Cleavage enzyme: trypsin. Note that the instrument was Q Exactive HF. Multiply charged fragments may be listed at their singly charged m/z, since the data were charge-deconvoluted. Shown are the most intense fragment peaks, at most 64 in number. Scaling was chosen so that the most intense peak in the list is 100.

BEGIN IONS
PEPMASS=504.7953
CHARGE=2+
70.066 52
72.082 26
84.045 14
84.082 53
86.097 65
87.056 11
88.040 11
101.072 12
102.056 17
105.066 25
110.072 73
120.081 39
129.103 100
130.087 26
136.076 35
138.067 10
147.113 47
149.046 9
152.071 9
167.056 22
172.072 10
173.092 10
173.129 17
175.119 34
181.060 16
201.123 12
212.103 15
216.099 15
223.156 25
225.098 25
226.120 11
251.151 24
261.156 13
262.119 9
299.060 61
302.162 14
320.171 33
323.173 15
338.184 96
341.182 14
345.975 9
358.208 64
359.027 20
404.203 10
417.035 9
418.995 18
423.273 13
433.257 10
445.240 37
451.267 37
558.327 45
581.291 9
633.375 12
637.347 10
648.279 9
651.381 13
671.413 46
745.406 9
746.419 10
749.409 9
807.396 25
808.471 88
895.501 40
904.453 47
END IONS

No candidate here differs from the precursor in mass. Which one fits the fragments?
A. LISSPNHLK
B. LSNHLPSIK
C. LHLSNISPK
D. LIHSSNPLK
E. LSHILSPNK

Chosen: E (LSHILSPNK).

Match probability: 99%
Marked peaks:
m/z 129.103: y1-H2O
m/z 338.184: b3
m/z 808.471: y7
m/z 110.072: Imm-H
m/z 86.097: Imm-L/I
m/z 358.208: y3
m/z 84.082: Imm-K-NH3
m/z 70.066: Imm-P
m/z 147.113: y1
m/z 671.413: y6
m/z 558.327: y5
m/z 895.501: y8
m/z 445.240: y4
m/z 451.267: b4
m/z 320.171: b3-H2O
m/z 130.087: y1-NH3
m/z 225.098: internal SH
m/z 223.156: internal HI-CO
m/z 251.151: internal HI
m/z 173.129: a2
m/z 212.103: internal PN
m/z 341.182: y3-NH3
m/z 261.156: y2
m/z 651.381: b6
m/z 423.273: a4
m/z 633.375: b6-H2O
m/z 201.123: b2
m/z 87.056: Imm-N
m/z 433.257: b4-H2O